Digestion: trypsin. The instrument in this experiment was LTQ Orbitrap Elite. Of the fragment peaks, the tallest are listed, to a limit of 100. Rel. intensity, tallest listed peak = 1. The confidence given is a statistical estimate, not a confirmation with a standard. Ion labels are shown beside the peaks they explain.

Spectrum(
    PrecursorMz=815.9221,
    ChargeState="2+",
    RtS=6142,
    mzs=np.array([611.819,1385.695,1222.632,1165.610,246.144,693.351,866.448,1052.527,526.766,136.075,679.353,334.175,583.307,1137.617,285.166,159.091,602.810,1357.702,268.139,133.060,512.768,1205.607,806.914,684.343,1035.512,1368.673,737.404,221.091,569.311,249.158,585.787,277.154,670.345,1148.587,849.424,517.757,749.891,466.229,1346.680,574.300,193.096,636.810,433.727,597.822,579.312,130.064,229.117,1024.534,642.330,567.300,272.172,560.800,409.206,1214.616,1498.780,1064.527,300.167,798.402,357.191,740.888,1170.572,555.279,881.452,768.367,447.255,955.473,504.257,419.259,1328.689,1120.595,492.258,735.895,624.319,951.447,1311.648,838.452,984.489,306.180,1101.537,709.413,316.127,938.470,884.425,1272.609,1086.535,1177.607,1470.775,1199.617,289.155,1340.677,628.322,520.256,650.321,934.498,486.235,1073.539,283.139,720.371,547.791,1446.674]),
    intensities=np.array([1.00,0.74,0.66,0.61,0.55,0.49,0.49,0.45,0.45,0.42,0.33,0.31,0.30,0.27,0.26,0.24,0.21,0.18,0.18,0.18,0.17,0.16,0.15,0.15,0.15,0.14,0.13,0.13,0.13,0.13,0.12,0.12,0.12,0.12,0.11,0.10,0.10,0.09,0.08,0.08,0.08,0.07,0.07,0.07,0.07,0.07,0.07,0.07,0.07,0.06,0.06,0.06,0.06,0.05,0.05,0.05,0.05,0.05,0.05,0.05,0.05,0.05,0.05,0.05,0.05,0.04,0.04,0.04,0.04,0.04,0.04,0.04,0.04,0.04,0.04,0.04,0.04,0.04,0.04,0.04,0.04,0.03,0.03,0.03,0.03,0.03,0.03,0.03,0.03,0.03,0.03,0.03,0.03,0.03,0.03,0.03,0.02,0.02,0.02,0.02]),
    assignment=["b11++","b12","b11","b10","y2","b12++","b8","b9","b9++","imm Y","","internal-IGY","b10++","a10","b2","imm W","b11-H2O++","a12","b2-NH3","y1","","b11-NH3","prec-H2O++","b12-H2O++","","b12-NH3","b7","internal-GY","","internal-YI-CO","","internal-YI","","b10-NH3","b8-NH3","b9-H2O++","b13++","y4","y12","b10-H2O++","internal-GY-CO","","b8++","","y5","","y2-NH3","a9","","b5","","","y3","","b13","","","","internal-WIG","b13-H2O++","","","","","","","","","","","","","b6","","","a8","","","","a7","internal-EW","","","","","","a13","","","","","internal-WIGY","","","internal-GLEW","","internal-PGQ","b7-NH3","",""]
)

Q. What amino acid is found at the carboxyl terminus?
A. Asparagine, i.e. N.

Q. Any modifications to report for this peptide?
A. No, none.

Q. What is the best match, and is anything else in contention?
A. QRPGQGLEWIGYIN
Reliability: 0.99

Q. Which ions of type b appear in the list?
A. b2, b5, b6, b7, b8, b9, b10, b11, b12 and b13.

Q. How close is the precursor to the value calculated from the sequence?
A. Referenced to the computed m/z of 815.9204, the error is +2.0 ppm.